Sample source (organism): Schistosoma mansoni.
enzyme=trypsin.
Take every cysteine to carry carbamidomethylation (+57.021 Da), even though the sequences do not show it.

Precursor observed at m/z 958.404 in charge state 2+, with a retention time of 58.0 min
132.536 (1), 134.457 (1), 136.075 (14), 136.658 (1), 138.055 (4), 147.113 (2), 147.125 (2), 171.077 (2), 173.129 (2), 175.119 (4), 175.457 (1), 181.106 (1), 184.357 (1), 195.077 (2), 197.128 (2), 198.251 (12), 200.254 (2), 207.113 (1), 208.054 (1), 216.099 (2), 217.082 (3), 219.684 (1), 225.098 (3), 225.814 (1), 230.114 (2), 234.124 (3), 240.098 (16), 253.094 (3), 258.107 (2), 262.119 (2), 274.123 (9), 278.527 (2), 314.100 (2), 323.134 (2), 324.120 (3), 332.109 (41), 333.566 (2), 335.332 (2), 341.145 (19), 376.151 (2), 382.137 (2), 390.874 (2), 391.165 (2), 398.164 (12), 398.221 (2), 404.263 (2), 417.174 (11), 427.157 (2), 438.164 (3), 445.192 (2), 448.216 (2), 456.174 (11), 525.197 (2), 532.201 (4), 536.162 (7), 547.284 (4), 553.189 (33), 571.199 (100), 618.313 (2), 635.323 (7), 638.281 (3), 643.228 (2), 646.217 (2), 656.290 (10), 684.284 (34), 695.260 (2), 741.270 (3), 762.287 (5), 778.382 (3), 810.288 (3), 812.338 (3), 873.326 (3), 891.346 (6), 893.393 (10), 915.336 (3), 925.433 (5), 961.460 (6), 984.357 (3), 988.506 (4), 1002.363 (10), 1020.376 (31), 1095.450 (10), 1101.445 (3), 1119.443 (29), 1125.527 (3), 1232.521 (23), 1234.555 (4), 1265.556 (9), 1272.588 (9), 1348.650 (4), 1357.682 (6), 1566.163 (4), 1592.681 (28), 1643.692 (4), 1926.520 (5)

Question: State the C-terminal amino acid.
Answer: The residue is serine (S).

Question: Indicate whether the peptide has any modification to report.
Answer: Yes, list cyclisation to pyroglutamate on the N-terminus.

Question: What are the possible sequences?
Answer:
#1 [Gln->pyro-Glu]-QQTDDILVEETEDHSSS | 0.99

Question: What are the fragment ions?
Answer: 571.20 -> b5; 332.11 -> TDD internal; 684.28 -> b6; 553.19 -> b5-H2O; 1020.38 -> y9; 1119.44 -> y10; 1232.52 -> y11; 341.15 -> b3; 240.10 -> b2; 456.17 -> b4; 417.17 -> y4; 1002.36 -> y9-H2O; 656.29 -> a6; 762.29 -> y7; 532.20 -> y5; 438.16 -> b4-H2O; 225.10 -> HS internal; 253.09 -> DH internal; 873.33 -> y8-H2O; 217.08 -> TD internal; 324.12 -> b3-NH3; 314.10 -> TDD-H2O internal; 643.23 -> y6-H2O; 445.19 -> TDDI internal; 230.11 -> QT internal; 427.16 -> DHSS internal; 382.14 -> EDH internal; 323.13 -> b3-H2O

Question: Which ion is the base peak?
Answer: The ion b5 gives the peak at m/z 571.199; it corresponds to the first 5 residues (QQTDD), charge 1+.